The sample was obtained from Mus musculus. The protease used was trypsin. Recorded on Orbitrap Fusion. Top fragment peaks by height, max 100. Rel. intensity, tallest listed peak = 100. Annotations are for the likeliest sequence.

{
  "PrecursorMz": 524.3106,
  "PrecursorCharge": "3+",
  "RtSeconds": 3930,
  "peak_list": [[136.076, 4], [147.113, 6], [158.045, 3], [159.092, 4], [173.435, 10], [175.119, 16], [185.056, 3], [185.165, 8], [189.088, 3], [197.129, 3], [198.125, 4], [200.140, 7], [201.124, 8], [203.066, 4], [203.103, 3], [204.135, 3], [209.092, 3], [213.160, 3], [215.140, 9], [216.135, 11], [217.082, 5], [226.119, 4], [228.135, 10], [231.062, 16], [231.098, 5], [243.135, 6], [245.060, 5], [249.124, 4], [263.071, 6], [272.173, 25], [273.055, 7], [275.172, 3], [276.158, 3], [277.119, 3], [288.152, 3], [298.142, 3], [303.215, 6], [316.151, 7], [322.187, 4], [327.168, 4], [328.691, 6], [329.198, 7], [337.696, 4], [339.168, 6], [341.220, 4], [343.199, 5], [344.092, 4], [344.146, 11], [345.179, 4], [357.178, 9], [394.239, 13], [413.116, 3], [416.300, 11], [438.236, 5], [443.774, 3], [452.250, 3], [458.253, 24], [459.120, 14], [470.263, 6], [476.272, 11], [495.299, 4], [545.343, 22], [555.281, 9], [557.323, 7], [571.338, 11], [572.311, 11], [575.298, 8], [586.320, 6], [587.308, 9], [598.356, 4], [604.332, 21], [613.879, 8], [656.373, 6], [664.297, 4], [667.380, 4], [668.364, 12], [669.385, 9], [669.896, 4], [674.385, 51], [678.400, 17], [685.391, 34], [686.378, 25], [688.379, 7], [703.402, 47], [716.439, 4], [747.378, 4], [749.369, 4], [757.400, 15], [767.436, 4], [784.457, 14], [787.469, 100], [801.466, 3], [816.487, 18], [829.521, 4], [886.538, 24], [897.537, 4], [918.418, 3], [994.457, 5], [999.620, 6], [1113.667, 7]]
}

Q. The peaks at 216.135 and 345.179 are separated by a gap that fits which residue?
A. The step is 129.044; glutamate (E) has residue mass 129.043 and matches it.

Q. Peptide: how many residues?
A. 13 residues long.

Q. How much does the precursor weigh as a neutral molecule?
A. Taking the proton mass 1.00728 off the m/z and then multiplying by 3 gives 1569.910 Da.

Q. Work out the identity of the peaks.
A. 175.12 -> y1, 185.17 -> int(LV-CO), 198.13 -> b2-H2O, 200.14 -> y3-NH3++, 213.16 -> int(LV), 215.14 -> int(EL-CO), 216.14 -> b2, 228.14 -> int(LN), 243.14 -> int(EL), 303.22 -> y2, 327.17 -> b3-H2O, 328.69 -> y5-H2O++, 337.70 -> y5++, 339.17 -> int(ELN-H2O), 341.22 -> int(LNL), 343.20 -> b6++, 345.18 -> b3, 357.18 -> int(ELN), 394.24 -> y6++, 416.30 -> y3, 443.77 -> y7++, 470.26 -> int(ELNL), 495.30 -> y12+++, 545.34 -> y4, 555.28 -> b5-NH3, 572.31 -> b5, 613.88 -> y10++, 656.37 -> y5-H2O, 667.38 -> b6-H2O, 668.36 -> b6-NH3, 674.39 -> y5, 678.40 -> y11++, 685.39 -> b6, 767.44 -> b7-NH3, 784.46 -> b7, 787.47 -> y6, 886.54 -> y7, 897.54 -> b8, 999.62 -> y8, 1113.67 -> y9

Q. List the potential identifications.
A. {"SKELNLVLEEIKR": "99%"}